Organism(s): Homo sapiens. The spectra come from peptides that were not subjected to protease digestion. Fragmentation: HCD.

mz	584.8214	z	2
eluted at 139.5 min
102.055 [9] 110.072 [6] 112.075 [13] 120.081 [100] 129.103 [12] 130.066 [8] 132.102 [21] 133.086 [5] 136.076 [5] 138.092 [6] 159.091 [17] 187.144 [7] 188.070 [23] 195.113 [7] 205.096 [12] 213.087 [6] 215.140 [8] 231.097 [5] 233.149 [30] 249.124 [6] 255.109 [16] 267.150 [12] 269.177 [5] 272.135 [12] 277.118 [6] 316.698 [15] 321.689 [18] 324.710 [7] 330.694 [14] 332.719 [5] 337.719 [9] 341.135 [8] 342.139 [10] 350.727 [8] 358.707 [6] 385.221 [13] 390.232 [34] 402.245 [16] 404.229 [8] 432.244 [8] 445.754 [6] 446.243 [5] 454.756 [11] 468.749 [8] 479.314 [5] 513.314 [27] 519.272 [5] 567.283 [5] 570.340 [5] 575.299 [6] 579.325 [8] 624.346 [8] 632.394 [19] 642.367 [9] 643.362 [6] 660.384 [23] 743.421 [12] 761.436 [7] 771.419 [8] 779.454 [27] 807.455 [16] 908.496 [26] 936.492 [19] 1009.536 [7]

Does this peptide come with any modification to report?
No modifications to list.

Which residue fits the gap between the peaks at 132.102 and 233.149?
Gap 101.047: threonine (T), residue mass 101.048.

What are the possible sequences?
DRLKFFETL [99%]

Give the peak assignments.
y1 = 132.102; y2 = 233.149; b2 = 272.135; b3 = 385.221; b4 = 513.314; b5 = 660.384; b5^2 = 330.694; b6 = 807.455; b6^2 = 404.229; b7 = 936.492; b7^2 = 468.749; b8^2 = 519.272; y2-H2O = 215.140; b2-NH3 = 255.109; b5-H2O = 642.367; b5-NH3 = 643.362; b5-H2O^2 = 321.689; a6 = 779.454; a7 = 908.496; int(ET-H2O) = 213.087; int(ET) = 231.097; int(FE-CO) = 249.124; int(FE) = 277.118; immonium E = 102.055; immonium F = 120.081

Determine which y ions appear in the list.
y1 and y2.

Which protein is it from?
Mitogen-activated protein kinase kinase kinase 4 (MAP3K4, Q9Y6R4), residues 221 to 229.